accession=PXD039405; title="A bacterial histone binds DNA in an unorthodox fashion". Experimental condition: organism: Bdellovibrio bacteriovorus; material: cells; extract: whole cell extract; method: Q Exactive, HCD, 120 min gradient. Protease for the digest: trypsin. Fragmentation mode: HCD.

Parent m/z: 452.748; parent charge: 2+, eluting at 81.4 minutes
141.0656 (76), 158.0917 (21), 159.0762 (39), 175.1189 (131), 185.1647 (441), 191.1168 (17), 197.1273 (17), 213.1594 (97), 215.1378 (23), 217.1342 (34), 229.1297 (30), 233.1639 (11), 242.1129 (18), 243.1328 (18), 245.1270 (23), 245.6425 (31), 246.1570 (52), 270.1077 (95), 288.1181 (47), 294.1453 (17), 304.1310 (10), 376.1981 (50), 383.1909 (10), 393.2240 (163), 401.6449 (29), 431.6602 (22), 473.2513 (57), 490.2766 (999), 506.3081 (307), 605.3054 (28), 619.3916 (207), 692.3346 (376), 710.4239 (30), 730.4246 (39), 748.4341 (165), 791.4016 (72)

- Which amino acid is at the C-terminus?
  R = arginine.

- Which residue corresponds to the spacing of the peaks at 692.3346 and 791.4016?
  The residue matching the gap of 99.0670 is valine (V), residue mass 99.0684.

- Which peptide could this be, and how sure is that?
  LVSDPFAR, 99%

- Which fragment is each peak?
  490.2766 = y4; 185.1647 = a2; 692.3346 = y6; 393.2240 = y3; 175.1189 = y1; 213.1594 = b2; 791.4016 = y7; 473.2513 = y4-NH3; 246.1570 = y2; 376.1981 = y3-NH3; 217.1342 = internal-PF-CO; 245.6425 = y4++; 229.1297 = y2-NH3; 605.3054 = y5; 245.1270 = internal-PF; 158.0917 = y1-NH3

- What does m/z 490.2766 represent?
  mz=490.2766; ion=y4; description=the last 4 residues (PFAR), charge 1+

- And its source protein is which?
  Exonuclease (AZI86_02840, A0A150WNF1, Bdellovibrio bacteriovorus), residues 74 to 81; number of other genes with the same peptide: 3.

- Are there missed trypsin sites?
  No missed cleavages.